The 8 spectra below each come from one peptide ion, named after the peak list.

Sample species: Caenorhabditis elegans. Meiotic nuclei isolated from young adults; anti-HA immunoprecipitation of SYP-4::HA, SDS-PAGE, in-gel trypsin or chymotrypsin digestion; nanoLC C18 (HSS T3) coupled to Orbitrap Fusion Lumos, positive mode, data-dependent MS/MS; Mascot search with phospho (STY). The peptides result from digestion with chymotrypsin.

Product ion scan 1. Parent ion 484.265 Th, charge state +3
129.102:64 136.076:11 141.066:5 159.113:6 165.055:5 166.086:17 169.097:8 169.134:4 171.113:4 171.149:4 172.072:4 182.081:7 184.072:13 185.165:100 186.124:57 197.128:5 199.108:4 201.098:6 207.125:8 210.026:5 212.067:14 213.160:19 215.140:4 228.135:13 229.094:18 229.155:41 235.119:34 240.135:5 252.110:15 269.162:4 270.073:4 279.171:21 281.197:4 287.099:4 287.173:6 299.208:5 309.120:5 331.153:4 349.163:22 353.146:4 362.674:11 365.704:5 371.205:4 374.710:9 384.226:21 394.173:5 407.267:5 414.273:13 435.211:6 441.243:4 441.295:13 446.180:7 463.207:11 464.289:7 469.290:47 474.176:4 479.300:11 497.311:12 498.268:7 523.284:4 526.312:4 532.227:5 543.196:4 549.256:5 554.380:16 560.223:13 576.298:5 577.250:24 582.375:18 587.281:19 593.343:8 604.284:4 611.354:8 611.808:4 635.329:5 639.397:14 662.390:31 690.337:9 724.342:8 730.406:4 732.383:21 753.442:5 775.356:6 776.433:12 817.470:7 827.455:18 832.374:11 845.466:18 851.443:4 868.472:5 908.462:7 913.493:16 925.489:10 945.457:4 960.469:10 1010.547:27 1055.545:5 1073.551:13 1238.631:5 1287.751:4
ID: VINNPHNPTGKLF, probability 99%
Fragment matches: 185.165 (a2) | 662.390 (y6) | 1010.547 (y9) | 349.163 (int. NPH) | 279.171 (y2) | 384.226 (int. PTGK) | 213.160 (b2) | 166.086 (y1) | 913.493 (y8) | 497.311 (int. PTGKL) | 776.433 (y7) | 463.207 (int. NNPH) | 464.289 (y4) | 287.173 (int. TGK) | 1238.631 (y11) | 407.267 (y3) | 299.208 (a3) | 604.284 (int. PHNPTG) | 269.162 (int. TGK-H2O) | 441.243 (b4)

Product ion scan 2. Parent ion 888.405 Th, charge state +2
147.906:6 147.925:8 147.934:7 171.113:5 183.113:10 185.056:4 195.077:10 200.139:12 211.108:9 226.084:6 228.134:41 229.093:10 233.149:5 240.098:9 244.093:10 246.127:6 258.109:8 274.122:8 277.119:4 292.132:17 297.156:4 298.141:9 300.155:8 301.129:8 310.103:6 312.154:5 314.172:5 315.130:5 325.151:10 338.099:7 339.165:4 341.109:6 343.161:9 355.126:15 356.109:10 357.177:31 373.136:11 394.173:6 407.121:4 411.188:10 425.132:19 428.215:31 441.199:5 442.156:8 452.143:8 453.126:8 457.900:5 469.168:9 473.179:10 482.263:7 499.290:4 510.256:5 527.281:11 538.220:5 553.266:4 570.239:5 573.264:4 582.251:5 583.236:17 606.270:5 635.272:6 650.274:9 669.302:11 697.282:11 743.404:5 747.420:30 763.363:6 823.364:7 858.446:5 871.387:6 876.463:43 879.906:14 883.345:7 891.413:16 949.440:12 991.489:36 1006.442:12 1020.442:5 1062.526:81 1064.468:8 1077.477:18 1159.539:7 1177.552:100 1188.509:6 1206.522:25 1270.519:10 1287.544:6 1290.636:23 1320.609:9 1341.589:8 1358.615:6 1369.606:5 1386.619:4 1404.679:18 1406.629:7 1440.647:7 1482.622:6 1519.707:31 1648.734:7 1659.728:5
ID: EVNNIEADQIC(+57.02)ERW, probability 90%
Fragment matches: 1206.522 (y9) | 1077.477 (y8) | 891.413 (y6) | 1006.442 (y7) | 325.151 (b3-H2O) | 343.161 (b3) | 211.108 (b2-H2O) | 650.274 (y4) | 763.363 (y5) | 1188.509 (y9-H2O) | 553.266 (b5-NH3)

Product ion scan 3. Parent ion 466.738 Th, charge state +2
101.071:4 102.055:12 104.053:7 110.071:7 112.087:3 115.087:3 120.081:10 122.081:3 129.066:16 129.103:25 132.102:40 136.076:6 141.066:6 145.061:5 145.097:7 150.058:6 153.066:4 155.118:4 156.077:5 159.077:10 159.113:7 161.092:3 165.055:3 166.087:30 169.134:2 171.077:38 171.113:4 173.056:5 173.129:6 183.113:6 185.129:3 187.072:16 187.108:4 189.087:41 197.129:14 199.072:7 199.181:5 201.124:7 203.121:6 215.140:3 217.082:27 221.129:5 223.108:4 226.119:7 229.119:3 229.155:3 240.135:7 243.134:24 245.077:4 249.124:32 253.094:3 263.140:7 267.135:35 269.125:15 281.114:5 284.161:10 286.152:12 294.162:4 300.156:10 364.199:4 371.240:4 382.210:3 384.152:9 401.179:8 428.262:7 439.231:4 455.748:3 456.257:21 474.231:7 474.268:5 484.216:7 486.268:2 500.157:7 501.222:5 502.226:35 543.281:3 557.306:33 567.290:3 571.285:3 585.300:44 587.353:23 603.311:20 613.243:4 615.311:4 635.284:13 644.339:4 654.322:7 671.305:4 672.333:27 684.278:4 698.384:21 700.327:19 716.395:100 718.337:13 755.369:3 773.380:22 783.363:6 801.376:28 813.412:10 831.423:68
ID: TDERIGEL, probability 99%
Fragment matches: 716.395 (y6) | 831.423 (y7) | 189.087 (a2) | 132.102 (y1) | 502.226 (b4) | 801.376 (b7) | 217.082 (b2) | 672.333 (b6) | 243.134 (y2-H2O) | 587.353 (y5) | 773.380 (a7) | 456.257 (int. ERIG) | 698.384 (y6-H2O) | 102.055 (imm(E)) | 813.412 (y7-H2O) | 300.156 (y3-H2O) | 401.179 (int. DER) | 484.216 (b4-H2O) | 654.322 (b6-H2O) | 474.231 (a4) | 199.072 (b2-H2O) | 783.363 (b7-H2O) | 615.311 (b5) | 644.339 (a6) | 112.087 (imm(R-NH3))

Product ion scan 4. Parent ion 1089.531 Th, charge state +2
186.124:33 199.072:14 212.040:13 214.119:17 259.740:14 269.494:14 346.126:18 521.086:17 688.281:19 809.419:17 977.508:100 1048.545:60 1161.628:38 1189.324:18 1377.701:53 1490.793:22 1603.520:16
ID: NVSEEELSELAPAAAETVRY, probability 90%
Fragment matches: 977.508 (y9) | 1048.545 (y10) | 1377.701 (y13) | 1161.628 (y11) | 186.124 (a2) | 1490.793 (y14) | 688.281 (b6) | 346.126 (int. SEE) | 214.119 (b2) | 809.419 (y7)

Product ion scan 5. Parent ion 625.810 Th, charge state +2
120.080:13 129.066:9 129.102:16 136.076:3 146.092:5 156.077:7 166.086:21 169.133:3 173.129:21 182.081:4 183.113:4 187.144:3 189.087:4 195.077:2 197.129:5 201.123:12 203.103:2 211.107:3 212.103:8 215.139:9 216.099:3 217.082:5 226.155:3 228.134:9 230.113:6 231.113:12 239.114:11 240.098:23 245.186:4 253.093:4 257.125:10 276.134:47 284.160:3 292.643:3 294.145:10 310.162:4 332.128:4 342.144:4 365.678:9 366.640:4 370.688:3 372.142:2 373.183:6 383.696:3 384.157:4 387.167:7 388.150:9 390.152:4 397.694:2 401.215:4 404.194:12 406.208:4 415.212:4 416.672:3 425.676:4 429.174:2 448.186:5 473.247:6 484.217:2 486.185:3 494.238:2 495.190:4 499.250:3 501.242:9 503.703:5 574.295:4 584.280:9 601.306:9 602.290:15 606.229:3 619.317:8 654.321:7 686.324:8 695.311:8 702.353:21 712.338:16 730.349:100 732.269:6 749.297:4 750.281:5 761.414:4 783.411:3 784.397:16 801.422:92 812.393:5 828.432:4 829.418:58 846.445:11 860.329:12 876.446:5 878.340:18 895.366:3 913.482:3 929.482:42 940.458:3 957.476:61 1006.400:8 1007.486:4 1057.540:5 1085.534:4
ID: SERGATQVQQF, probability 99%
Fragment matches: 730.349 (b7) | 801.422 (a8) | 957.476 (b9) | 829.418 (b8) | 276.134 (y2-H2O) | 929.482 (a9) | 166.086 (y1) | 702.353 (a7) | 712.338 (b7-H2O) | 602.290 (b6) | 120.080 (imm(F)) | 404.194 (y3-H2O) | 294.145 (y2) | 365.678 (b7++) | 584.280 (b6-H2O) | 501.242 (b5) | 212.103 (int. GAT-H2O) | 373.183 (b3) | 473.247 (a5) | 230.113 (int. GAT) | 812.393 (b8-NH3) | 217.082 (b2) | 1057.540 (a10) | 574.295 (a6) | 415.212 (b8++) | 189.087 (a2) | 406.208 (b8-H2O++) | 1085.534 (b10) | 940.458 (b9-NH3) | 292.643 (b6-H2O++) | 484.217 (b5-NH3)

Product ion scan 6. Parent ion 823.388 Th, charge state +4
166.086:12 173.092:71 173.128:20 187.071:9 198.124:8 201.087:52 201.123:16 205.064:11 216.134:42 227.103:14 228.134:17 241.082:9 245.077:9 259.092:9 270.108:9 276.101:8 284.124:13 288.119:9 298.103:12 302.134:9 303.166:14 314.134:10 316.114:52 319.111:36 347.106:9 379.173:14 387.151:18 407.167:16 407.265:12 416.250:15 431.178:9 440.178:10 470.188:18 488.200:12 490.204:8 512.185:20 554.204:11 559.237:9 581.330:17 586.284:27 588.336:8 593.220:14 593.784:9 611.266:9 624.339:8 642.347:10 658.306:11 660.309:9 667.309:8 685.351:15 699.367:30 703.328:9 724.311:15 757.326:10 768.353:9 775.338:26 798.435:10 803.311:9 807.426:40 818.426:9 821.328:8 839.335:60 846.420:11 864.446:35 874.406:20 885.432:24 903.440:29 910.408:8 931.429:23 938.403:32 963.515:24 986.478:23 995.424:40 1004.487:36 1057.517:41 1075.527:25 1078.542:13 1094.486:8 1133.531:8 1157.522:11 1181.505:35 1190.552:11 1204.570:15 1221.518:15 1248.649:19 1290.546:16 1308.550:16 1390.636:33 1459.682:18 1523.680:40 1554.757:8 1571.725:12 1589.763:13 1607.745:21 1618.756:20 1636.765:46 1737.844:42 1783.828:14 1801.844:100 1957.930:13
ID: AEDATSKTVTAEEGVPDGHM(+15.99)GLDVGPESSKIF, probability 99%
Fragment matches: 1801.844 (y17) | 173.092 (a2) | 316.114 (b3) | 201.087 (b2) | 216.134 (int. SK) | 1737.844 (y17-CH4SO) | 1057.517 (b11-H2O) | 807.426 (y7) | 1004.487 (b10) | 864.446 (y8) | 1390.636 (b14) | 903.440 (b9) | 1075.527 (b11) | 885.432 (b9-H2O) | 963.515 (y9) | 986.478 (b10-H2O) | 173.128 (int. TV-CO) | 1248.649 (y12) | 387.151 (b4) | 470.188 (b5-H2O) | 581.330 (y5) | 407.167 (int. PDGH) | 201.123 (int. TV) | 416.250 (int. SKTV) | 1204.570 (b12) | 303.166 (int. SSK) | 227.103 (int. PE) | 1783.828 (y17-H2O) | 1957.930 (y19) | 284.124 (int. GPE) | 1078.542 (y10) | 1589.763 (y15) | 488.200 (b5) | 407.265 (y3) | 298.103 (b3-H2O) | 166.086 (y1) | 658.306 (b13-H2O++) | 554.204 (int. PDGHM(+15.99)) | 205.064 (int. M(+15.99)G) | 314.134 (int. PES) | 642.347 (int. PESSKI) | 241.082 (int. EE-H2O) | 270.108 (int. PDG) | 288.119 (a3) | 431.178 (int. TAEE) | 245.077 (int. ED) | 302.134 (int. TAE) | 593.784 (b12-H2O++) | 703.328 (b7) | 259.092 (int. EE) | 187.071 (int. DA) | 667.309 (b13++) | 198.124 (int. SK-H2O)

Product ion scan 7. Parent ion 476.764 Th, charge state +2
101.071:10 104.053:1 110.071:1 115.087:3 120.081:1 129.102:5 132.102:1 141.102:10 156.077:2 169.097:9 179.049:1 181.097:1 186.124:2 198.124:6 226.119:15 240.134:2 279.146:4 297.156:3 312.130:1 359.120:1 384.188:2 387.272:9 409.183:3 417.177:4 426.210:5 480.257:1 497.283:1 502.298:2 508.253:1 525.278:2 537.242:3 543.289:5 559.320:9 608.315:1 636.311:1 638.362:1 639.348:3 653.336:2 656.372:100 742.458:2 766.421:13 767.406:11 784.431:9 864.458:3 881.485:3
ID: APQPGDRVL, probability 99%
Fragment matches: 656.372 (y6) | 226.119 (int. PQ) | 766.421 (y7-H2O) | 767.406 (y7-NH3) | 141.102 (a2) | 101.071 (imm(Q)) | 169.097 (b2) | 559.320 (y5) | 387.272 (y3) | 784.431 (y7) | 198.124 (int. PQ-CO) | 426.210 (int. PGDR) | 279.146 (b3-H2O) | 297.156 (b3) | 864.458 (y8-NH3) | 639.348 (y6-NH3) | 881.485 (y8) | 525.278 (int. PGDRV) | 502.298 (y4) | 132.102 (y1) | 638.362 (y6-H2O)

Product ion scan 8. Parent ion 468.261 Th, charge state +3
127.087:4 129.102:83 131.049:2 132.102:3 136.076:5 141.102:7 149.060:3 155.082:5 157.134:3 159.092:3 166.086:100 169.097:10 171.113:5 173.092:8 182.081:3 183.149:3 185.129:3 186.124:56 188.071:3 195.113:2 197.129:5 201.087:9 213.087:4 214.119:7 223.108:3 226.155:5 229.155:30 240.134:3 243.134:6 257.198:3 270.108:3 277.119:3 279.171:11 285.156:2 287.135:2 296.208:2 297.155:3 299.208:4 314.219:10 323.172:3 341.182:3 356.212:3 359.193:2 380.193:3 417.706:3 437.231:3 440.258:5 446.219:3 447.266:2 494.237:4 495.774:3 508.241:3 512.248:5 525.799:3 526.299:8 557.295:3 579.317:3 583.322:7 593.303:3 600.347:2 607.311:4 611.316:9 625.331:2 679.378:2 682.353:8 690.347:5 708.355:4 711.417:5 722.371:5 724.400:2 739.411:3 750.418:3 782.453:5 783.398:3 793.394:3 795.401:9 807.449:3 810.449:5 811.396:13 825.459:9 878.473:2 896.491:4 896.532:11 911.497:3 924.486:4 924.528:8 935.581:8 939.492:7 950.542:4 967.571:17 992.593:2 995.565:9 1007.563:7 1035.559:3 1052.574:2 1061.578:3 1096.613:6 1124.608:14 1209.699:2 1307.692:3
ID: GKKPDGKNVAELF, probability 99%
Fragment matches: 166.086 (y1) | 186.124 (b2) | 967.571 (a10) | 1124.608 (b11) | 896.532 (a9) | 279.171 (y2) | 169.097 (b2-NH3) | 314.219 (b3) | 995.565 (b10) | 825.459 (b8) | 611.316 (int. PDGKNV) | 526.299 (b5) | 924.528 (b9) | 583.322 (b6) | 1096.613 (a11) | 711.417 (b7) | 512.248 (int. PDGKN) | 341.182 (int. KPD) | 356.212 (b7++) | 807.449 (b8-H2O) | 270.108 (int. PDG) | 285.156 (int. NVA) | 296.208 (b3-H2O)